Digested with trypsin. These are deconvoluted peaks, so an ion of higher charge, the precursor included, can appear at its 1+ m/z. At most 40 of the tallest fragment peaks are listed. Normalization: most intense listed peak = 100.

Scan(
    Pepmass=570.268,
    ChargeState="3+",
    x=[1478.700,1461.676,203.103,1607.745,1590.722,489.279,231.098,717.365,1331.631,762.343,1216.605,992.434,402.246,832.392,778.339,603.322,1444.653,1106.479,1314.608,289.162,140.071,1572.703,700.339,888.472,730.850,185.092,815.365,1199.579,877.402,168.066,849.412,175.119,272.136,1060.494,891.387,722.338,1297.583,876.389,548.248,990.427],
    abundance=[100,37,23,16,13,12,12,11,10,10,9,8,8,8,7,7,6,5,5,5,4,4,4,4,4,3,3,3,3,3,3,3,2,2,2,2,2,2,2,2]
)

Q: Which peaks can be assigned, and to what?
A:
175.119,y1
289.162,y2
402.246,y3
489.279,y4
603.322,y5
717.365,y6
832.392,y7
1060.494,y9
1216.605,y10
1331.631,y11
1478.700,y12
1607.745,y13
231.098,b2
778.339,b6
877.402,b7
992.434,b8
1106.479,b9
272.136,y2-NH3
700.339,y6-NH3
815.365,y7-NH3
1199.579,y10-NH3
1314.608,y11-NH3
1461.676,y12-NH3
730.850,y12-H2O²⁺
1590.722,y13-NH3
203.103,a2
849.412,a7
548.248,int EFDR

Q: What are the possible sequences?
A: TEFDREVDNNSINR (prob. 0.99)

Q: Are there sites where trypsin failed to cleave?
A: The count is 1, after R5.

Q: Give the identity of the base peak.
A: The annotation at m/z 1478.700 is y12, which stands for the last 12 residues (FDREVDNNSINR), charge 1+.

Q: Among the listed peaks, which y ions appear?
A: y1, y2, y3, y4, y5, y6, y7, y9, y10, y11, y12 and y13.

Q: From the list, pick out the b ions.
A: b2, b6, b7, b8 and b9.